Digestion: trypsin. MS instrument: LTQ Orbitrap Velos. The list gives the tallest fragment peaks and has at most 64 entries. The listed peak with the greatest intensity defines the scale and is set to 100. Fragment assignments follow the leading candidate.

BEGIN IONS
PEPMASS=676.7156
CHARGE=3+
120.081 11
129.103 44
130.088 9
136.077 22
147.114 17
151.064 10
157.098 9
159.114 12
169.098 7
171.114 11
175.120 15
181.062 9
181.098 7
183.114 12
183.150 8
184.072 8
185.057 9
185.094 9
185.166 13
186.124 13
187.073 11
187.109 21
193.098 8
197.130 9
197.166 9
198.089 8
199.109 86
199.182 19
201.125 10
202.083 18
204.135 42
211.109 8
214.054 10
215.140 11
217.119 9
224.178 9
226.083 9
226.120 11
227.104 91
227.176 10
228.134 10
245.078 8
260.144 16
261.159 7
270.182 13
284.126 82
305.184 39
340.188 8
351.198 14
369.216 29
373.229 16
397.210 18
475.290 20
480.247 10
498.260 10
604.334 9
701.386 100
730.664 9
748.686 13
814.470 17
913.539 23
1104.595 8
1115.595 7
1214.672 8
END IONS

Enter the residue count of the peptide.
The peptide has 19 residues.

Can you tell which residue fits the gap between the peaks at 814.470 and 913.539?
The distance between the peaks is 99.069, which fits the residue mass of valine (V), 99.068.

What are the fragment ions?
147.114 y1 +K
204.135 y2 +G
305.184 y3 +T
475.290 y5 +GL
604.334 y6 +E
701.386 y7 +P
351.198 y7²⁺
814.470 y8 +I
913.539 y9 +V
260.144 b2 +MK
373.229 b3 +I
1115.595 b10
1214.672 b11 +V
129.103 y1-H2O
130.088 y1-NH3
186.124 y2-H2O
187.109 y2-NH3
201.125 y4-NH3²⁺
284.126 PEG internal
340.188 IPE internal
397.210 IPEG internal
498.260 PEGLT internal

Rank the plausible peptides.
{"MKILNSNQSVVIPEGLTGK": 0.99}

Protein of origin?
Large ribosomal subunit protein uL6 (MGAL_10B005528, A0A8B6D5A0), residues 34 to 52.

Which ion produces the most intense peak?
At m/z 701.386: y7, corresponding to the last 7 residues (PEGLTGK), charge 1+.

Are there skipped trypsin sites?
missed=1; after K2.